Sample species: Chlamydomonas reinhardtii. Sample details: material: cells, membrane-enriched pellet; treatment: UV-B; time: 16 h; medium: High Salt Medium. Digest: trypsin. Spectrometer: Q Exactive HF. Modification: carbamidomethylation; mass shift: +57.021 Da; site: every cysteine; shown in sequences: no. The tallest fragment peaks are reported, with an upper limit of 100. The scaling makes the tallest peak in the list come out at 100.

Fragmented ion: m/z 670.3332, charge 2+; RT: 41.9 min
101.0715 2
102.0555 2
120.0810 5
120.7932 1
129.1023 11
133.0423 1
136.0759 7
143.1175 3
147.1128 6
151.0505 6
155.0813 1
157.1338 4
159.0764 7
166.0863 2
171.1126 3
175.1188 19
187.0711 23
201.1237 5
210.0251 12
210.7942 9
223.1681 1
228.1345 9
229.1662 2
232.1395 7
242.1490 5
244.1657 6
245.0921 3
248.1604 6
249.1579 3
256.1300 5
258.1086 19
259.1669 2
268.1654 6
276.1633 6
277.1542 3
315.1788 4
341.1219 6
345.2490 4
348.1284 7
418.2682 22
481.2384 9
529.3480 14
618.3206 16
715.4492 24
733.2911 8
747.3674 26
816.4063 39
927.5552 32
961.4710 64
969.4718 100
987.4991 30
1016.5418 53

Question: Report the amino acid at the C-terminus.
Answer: Lysine, K.

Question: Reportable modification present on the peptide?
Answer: The answer is no.

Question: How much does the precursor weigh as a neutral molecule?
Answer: Evaluating 2 × (m/z − 1.00728) gives 1338.652 Da.

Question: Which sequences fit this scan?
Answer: {"DAALDYCIGLTK": "98%"}

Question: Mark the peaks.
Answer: 129.1023 is y1-H2O, 133.0423 is imm C(cam), 136.0759 is imm Y, 147.1128 is y1, 159.0764 is a2, 187.0711 is b2, 248.1604 is y2, 258.1086 is b3, 418.2682 is y4, 969.4718 is y8

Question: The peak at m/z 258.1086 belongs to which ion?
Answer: m/z 258.1086 is due to b3, that is, the first 3 residues (DAA), charge 1+.

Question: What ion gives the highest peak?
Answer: The peak at m/z 969.4718 is the ion y8, which here means the last 8 residues (DYCIGLTK), charge 1+.

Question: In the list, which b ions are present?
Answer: b2 and b3.